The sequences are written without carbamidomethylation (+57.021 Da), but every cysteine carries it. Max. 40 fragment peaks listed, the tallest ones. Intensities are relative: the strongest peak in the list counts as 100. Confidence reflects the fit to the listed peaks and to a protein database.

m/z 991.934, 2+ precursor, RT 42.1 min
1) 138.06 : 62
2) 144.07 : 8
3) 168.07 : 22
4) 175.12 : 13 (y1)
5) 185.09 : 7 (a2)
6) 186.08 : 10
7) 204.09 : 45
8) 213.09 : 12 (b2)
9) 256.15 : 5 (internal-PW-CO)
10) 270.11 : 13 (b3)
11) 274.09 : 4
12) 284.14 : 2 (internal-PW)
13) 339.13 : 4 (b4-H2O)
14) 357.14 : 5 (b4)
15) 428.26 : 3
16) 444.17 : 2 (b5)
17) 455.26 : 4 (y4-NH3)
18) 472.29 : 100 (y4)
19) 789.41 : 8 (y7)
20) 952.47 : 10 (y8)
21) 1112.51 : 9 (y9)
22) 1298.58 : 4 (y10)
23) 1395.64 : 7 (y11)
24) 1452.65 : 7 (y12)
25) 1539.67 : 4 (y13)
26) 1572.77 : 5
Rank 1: PDGSSSGPWCYTTDPTVR, 99%
PTMs: only the fixed ones
Intensity explained: 58%
Bond coverage: 12 of 17
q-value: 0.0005
Taxon: Equus caballus
Precursor neutral mass: 1981.853 Da
Peptide ends: one end was not made by the enzyme
Order not shown by the fragments: P1-D2, T12-D14, P15-V17

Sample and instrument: The biological material was derived from Equus caballus. Sample details: material: synovial fluid; health: healthy; collection: post mortem, abattoir; extract: ProteoMiner low-abundance protein enrichment, on-bead tryptic digest. The peptides result from digestion with trypsin. These spectra were measured on Q Exactive.